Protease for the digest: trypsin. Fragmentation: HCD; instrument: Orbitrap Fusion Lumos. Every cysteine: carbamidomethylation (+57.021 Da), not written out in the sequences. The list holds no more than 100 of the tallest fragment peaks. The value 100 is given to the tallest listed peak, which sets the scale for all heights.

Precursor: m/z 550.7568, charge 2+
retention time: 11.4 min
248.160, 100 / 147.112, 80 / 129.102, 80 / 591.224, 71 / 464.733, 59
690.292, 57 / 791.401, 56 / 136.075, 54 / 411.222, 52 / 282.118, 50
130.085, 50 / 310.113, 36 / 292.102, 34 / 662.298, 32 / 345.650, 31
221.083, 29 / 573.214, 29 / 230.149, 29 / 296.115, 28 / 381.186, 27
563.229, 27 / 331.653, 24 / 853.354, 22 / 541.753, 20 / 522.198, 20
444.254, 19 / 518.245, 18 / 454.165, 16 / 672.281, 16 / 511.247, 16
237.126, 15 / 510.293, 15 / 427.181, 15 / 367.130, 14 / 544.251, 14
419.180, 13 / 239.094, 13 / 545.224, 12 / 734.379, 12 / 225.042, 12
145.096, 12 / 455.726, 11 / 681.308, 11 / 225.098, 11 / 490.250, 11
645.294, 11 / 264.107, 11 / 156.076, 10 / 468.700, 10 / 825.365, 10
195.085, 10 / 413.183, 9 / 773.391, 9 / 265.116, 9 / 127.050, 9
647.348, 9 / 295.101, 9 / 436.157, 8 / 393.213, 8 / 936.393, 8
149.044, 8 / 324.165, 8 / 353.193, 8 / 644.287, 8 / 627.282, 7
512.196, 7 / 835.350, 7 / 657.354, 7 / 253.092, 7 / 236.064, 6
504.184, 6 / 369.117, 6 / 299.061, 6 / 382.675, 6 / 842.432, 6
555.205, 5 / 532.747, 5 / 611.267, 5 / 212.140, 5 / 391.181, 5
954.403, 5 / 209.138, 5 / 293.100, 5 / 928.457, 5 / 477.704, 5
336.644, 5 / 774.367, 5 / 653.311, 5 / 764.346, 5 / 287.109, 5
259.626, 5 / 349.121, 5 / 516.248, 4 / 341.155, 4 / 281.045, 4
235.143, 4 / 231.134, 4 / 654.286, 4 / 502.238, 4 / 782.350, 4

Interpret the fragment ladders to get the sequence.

The precursor ion at m/z 550.7568 carries charge 2+, so its neutral mass is 1099.499 Da.

Here is the y series, read from the C-terminus and starting from water plus a proton (19.018):
y1 147.112: +128.094 = K
y2 248.160: +101.048 = T
y3 411.222: +163.062 = Y
y4 510.293: +99.071 = V
y5 647.348: +137.055 = H
y6 734.379: +87.031 = S
y7 791.401: +57.022 = G
y8 928.457: +137.056 = H
Going from the last y ion to the whole peptide (MH+): 172.05 = maybe D + G; order not shown

For the b series, read from the N-terminus and start from a proton (1.007):
b? 310.113: +309.106 = residues left unassigned
b? 367.130: +57.017 = G
b? 454.165: +87.035 = S
b? 591.224: +137.059 = H
b? 690.292: +99.068 = V
b? 853.354: +163.062 = Y
b? 954.403: +101.049 = T
From the last b ion to the whole peptide (MH+, less water): 128.09 = K

The steps fix [172.05]HGSHVYTK, where a mass stands for residues that they leave open.

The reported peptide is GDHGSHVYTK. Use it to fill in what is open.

172.05 Da is GD, whose residues add up to 172.048.
Its calculated mass is 1099.505 Da, and the precursor gives 1099.499.

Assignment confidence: very strong
Ion assignments: y1-H2O = 129.10, y1-NH3 = 130.09, Imm-Y = 136.08, y1 = 147.11, internal-SH = 225.10, y2-H2O = 230.15, y2-NH3 = 231.13, y2 = 248.16, internal-DH = 253.09, internal-YT = 265.12, a3 = 282.12, b6-H2O(2+) = 287.11, b3-H2O = 292.10, b6(2+) = 296.12, b3 = 310.11, internal-SHV = 324.17, b7-H2O(2+) = 336.64, b7(2+) = 345.65, b4-H2O = 349.12, b4 = 367.13, internal-GSHV = 381.19, y3-H2O = 393.21, y3 = 411.22, internal-HGSH = 419.18, b8(2+) = 427.18, b5-H2O = 436.16, b5 = 454.17, y8-H2O(2+) = 455.73, y8(2+) = 464.73, b9-H2O(2+) = 468.70, b9(2+) = 477.70, y4 = 510.29, precursor-H2O(2+) = 541.75, a6 = 563.23, b6-H2O = 573.21, b6 = 591.22, y5 = 647.35, a7 = 662.30, b7-H2O = 672.28, b7 = 690.29, y6 = 734.38, y7-H2O = 773.39, y7-NH3 = 774.37, y7 = 791.40, a8 = 825.37, b8-H2O = 835.35, b8 = 853.35, y8 = 928.46, b9-H2O = 936.39, b9 = 954.40